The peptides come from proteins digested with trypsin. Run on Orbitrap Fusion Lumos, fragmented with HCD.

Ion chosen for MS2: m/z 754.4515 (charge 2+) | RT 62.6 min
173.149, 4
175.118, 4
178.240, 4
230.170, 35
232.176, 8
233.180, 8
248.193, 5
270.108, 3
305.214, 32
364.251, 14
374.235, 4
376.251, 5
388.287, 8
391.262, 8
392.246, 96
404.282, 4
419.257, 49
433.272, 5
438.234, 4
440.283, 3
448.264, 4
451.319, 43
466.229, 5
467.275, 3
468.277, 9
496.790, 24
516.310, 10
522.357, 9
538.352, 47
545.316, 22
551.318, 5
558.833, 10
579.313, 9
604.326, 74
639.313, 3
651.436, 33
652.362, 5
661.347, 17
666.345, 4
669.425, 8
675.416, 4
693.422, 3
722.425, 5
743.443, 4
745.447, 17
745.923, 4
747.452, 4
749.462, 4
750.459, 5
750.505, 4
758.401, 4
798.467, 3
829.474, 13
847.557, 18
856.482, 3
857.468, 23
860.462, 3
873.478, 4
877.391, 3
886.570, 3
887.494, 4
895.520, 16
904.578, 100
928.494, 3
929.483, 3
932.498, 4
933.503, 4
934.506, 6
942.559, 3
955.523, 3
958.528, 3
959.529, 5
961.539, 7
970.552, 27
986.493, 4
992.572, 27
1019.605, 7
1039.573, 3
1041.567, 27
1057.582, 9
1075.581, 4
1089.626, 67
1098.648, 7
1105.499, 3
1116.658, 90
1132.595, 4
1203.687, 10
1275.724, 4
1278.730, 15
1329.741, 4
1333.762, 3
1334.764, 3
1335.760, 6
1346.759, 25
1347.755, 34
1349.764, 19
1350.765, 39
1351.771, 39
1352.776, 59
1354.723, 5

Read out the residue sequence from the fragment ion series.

The 2+ precursor at m/z 754.4515 corresponds to a neutral mass of 1506.888 Da.

Here is the y series, read from the C-terminus and starting from water plus a proton (19.018):
y1 451.319: +432.301 = K(+304.21)
y2 538.352: +87.033 = S
y3 651.436: +113.084 = L/I
y4 750.505: +99.069 = V
y5 847.557: +97.052 = P
y6 904.578: +57.021 = G
y7 1019.605: +115.027 = D
y8 1116.658: +97.053 = P
Step from the final y ion to the whole peptide (MH+): 391.24 = S with the terminal +304.21

From the N-terminus, the b series, with one proton (1.007) as its origin:
b1 392.246: +391.239 = S with the terminal +304.21
b3 604.326: +212.080 = a gap that fits D + P (order open)
b4 661.347: +57.021 = G
b5 758.401: +97.054 = P
b6 857.468: +99.067 = V
b7 970.552: +113.084 = L/I
b8 1057.582: +87.030 = S
Difference between MH+ less water and the last b ion: 432.30 = K(+304.21)

Sequence matched: (+304.21)-SPDGPVLSK(+304.21) (theoretical mass 1506.890 Da). The mass differences alone cannot distinguish L from I.

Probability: 0.99
Labelled peaks: int. PDG at 270.11 | tag ion at 305.21 | a1 at 364.25 | b1 at 392.25 | y1 at 451.32 | int. PDGPV at 466.23 | y2 at 538.35 | y8++ at 558.83 | int. PDGPVL at 579.31 | b3 at 604.33 | y3 at 651.44 | b4 at 661.35 | prec-H2O++ at 745.45 | y4 at 750.51 | b5 at 758.40 | a6 at 829.47 | y5 at 847.56 | b6 at 857.47 | y6-H2O at 886.57 | y6 at 904.58 | a7 at 942.56 | b7 at 970.55 | y7 at 1019.61 | b8-H2O at 1039.57 | b8 at 1057.58 | y8-H2O at 1098.65 | y8 at 1116.66